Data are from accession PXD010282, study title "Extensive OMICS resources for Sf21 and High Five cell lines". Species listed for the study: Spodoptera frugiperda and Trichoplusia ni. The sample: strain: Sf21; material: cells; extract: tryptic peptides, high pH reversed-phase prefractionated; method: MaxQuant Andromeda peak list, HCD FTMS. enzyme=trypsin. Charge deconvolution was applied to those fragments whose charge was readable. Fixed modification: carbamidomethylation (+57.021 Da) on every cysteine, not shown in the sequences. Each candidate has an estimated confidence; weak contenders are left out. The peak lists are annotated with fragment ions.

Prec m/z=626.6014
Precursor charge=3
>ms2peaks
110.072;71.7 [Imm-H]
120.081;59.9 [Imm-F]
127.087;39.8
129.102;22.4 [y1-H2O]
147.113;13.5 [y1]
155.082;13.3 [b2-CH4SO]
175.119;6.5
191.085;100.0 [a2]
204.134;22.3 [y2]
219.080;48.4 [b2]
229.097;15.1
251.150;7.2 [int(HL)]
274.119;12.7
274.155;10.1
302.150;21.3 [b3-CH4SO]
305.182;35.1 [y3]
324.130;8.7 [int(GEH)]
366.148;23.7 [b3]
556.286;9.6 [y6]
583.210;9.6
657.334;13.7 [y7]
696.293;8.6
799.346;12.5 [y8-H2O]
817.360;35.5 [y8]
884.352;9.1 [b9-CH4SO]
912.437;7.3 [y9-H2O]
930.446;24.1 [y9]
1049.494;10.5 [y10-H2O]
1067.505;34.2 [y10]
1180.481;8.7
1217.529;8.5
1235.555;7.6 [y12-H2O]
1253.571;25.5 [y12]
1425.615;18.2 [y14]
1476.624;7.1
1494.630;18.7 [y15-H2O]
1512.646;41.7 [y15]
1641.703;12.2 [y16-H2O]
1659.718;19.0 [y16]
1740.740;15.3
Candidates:
  M[Oxidation]AFSGDGEHLCTGGHTGK: high
Elemental formula: C76H116N24O28S2 | Calculated mass: 1876.7832 Da | Share of listed intensity explained: 84%